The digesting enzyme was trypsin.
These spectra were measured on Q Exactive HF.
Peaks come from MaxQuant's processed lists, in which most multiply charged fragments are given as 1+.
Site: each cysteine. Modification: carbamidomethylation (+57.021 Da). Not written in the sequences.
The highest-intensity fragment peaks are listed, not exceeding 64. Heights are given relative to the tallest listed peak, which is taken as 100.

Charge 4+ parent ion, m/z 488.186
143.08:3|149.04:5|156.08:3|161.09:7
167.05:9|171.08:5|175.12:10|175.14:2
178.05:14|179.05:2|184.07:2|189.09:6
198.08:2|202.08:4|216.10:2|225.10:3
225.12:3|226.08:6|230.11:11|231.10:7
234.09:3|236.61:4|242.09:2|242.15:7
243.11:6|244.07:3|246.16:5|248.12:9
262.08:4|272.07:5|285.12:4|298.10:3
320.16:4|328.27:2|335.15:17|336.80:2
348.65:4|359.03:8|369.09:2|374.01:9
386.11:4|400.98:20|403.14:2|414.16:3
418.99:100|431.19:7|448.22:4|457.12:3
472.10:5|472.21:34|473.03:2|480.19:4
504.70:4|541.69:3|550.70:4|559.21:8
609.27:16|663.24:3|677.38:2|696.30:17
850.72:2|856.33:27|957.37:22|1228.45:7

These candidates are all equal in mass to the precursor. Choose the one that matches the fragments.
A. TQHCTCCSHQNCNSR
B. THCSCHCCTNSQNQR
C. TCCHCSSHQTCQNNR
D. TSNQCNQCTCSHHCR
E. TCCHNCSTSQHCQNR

Candidate D: TSNQCNQCTCSHHCR. Matched ions (b and y): 2 for A, 1 for B, 2 for C, 12 for D and 2 for E.

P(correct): 0.99
Annotation: 175.12 (y1); 335.15 (y2); 472.21 (y3); 236.61 (y3^2); 609.27 (y4); 696.30 (y5); 348.65 (y5^2); 856.33 (y6); 957.37 (y7); 559.21 (y8^2); 189.09 (b2); 431.19 (b4); 550.70 (y8-17^2); 1228.45 (y9-17); 171.08 (b2-18); 285.12 (b3-18); 414.16 (b4-17); 161.09 (a2); 403.14 (internal NQC)